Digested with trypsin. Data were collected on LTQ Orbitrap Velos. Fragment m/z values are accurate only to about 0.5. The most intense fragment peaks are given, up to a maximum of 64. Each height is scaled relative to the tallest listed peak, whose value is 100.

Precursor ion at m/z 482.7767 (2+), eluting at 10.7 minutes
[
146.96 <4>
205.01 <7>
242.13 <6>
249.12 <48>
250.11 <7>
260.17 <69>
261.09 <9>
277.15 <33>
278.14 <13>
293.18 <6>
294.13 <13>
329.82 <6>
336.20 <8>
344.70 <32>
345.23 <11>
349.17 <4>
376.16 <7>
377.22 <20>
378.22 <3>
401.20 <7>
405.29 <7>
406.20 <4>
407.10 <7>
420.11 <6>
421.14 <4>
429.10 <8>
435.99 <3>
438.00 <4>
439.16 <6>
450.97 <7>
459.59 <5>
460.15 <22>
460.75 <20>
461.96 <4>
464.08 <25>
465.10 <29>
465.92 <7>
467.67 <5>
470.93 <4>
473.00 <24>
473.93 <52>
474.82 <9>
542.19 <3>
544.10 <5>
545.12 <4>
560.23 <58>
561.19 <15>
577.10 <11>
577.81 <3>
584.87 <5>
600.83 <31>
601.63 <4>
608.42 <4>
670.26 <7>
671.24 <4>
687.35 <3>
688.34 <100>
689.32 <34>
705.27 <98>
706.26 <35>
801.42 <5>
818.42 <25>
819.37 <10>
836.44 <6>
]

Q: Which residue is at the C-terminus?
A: Lysine, K.

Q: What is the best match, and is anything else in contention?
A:
- YLKGNELK (confidence 99%)

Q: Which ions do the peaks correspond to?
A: [(146.96, "y1"), (260.17, "y2"), (560.23, "y5"), (688.34, "y6"), (344.70, "y6^2+"), (277.15, "b2"), (405.29, "b3"), (705.27, "b6"), (818.42, "b7"), (242.13, "y2-H2O"), (542.19, "y5-H2O"), (670.26, "y6-H2O"), (687.35, "b6-H2O"), (249.12, "a2"), (377.22, "a3"), (473.93, "precursor-H2O^2+"), (561.19, "y5 isotope"), (689.32, "y6 isotope"), (706.26, "b6 isotope"), (819.37, "b7 isotope")]

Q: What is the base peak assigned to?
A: Identity of m/z 688.34: y6 - the last 6 residues (KGNELK), charge 1+.

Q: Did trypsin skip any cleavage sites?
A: Total missed: 1 (after K3).